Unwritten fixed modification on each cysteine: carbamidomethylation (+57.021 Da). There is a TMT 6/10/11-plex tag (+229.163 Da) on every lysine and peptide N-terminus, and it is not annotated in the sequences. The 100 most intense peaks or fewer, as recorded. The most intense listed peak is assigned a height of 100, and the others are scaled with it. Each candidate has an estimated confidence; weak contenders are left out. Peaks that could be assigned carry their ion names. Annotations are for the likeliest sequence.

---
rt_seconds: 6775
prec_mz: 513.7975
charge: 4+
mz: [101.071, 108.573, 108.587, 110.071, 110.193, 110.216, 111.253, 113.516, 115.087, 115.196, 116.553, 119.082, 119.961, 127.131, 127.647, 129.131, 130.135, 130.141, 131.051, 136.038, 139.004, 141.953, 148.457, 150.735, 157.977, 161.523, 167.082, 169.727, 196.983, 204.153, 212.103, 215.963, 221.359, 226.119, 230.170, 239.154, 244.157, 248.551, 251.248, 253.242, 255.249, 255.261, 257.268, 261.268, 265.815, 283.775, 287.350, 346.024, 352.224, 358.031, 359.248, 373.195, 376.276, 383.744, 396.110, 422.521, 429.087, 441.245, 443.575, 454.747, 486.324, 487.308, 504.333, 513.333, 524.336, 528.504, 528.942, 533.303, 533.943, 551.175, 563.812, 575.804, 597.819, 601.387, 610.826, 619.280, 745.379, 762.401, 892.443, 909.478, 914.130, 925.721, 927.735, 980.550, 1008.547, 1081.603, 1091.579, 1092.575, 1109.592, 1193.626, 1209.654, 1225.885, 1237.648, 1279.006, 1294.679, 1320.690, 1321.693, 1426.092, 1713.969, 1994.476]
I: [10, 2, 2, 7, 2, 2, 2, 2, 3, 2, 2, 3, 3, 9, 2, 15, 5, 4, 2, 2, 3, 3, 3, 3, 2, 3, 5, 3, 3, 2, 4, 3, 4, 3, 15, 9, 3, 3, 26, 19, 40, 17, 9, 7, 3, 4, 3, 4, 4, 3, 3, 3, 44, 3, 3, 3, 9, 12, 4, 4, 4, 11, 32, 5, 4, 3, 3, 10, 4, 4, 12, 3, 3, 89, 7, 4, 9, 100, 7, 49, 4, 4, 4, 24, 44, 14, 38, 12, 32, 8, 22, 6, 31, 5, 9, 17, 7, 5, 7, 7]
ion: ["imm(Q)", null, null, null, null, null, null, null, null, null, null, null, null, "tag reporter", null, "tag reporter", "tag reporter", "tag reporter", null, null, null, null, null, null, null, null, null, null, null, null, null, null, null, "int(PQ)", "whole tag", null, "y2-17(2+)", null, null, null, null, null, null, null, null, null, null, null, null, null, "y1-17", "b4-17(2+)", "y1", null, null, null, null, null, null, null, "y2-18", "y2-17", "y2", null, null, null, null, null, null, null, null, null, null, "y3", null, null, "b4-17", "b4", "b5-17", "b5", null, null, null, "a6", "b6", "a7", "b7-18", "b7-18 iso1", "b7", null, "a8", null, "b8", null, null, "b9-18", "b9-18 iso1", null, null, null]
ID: NRFDFVTQTLPQK (0.99)
Formula: C88[13C]8H152N22[15N]2O25
Calculated monoisotopic mass: 2051.1570 Da
Mass error: +1.9 ppm
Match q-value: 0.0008
Residues whose order the peaks leave open: N1-D4, T9-L10

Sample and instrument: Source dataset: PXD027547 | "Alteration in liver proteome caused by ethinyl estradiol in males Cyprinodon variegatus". Sample organism: Cyprinodon variegatus. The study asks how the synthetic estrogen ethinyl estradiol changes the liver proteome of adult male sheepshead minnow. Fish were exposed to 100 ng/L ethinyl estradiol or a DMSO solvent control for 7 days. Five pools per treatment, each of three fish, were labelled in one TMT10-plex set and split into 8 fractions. Experimental condition: run type: fraction series; material: liver; sex: male; TMT mix: 5 ethinyl estradiol 100 ng/L pools and 5 solvent control (DMSO) pools; time: 7 days exposure. Proteins were cut into peptides with trypsin. The peptides were measured on LTQ Orbitrap Elite.